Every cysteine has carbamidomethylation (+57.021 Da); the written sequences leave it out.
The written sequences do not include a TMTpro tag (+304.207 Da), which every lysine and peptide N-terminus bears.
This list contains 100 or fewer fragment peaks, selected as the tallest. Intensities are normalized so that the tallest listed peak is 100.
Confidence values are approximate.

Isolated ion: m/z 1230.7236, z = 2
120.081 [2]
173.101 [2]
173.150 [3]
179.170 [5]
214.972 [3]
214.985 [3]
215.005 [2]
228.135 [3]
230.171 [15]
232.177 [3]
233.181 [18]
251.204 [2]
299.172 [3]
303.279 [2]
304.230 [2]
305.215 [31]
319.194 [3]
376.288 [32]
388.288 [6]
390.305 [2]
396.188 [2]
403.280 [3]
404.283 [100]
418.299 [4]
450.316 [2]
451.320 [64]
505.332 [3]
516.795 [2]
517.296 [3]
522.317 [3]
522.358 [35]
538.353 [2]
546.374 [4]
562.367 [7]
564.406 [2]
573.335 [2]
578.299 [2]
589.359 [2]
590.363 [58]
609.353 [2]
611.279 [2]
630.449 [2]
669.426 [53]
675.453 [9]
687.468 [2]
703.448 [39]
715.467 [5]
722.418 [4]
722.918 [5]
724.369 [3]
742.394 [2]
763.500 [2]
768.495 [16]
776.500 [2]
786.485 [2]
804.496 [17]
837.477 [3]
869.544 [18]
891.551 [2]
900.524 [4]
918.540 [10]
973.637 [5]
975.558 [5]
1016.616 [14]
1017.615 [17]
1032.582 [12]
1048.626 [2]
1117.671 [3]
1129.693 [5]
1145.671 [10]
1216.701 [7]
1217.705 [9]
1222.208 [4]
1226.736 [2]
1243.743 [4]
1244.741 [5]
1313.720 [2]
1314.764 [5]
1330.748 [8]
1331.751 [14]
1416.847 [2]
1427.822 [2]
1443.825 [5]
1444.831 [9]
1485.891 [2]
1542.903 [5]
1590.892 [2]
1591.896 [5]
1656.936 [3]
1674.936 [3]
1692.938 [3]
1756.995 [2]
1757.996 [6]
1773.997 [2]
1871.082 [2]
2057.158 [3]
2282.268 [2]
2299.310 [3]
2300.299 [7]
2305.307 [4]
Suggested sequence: VWITNGGLANIFTVFAK with an M+1 precursor
Estimated probability: 90%
Not ruled out: none in contention
PTMs: only the fixed ones
Formula: C105[13C]14H185N23[15N]4O28
Backbone bonds with an ion: 16 of 16
Precursor neutral mass: 2459.433 Da (M+1 peak)
What each peak is: immonium F at 120.081, NI internal at 228.135, LAN internal at 299.172, whole tag at 305.215, a1 at 376.288, b1 at 404.283, y1 at 451.320, y2-NH3 at 505.332, y2 at 522.358, a2 at 562.367, b2 at 590.363, y3 at 669.426, a3 at 675.453, b3 at 703.448, y4 at 768.495, a4 at 776.500, b4-H2O at 786.485, b4 at 804.496, y5 at 869.544, b5-H2O at 900.524, b5 at 918.540, b6 at 975.558, y6 at 1016.616, y6 iso1 at 1017.615, b7 at 1032.582, a8 at 1117.671, y7 at 1129.693, b8 at 1145.671, b9 at 1216.701, b9 iso1 at 1217.705, y8 at 1243.743, y8 iso1 at 1244.741, b10-NH3 at 1313.720, y9 at 1314.764, b10 at 1330.748, b10 iso1 at 1331.751, b11 at 1443.825, b11 iso1 at 1444.831, b12 at 1590.892, b12 iso1 at 1591.896, b13-NH3 at 1674.936, y14 at 1756.995, y14 iso1 at 1757.996, b14-NH3 at 1773.997

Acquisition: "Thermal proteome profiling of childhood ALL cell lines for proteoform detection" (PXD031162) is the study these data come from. Sample from Homo sapiens. Digestion of the proteins employed trypsin. Note that the data were acquired on Q Exactive HF with HCD fragmentation.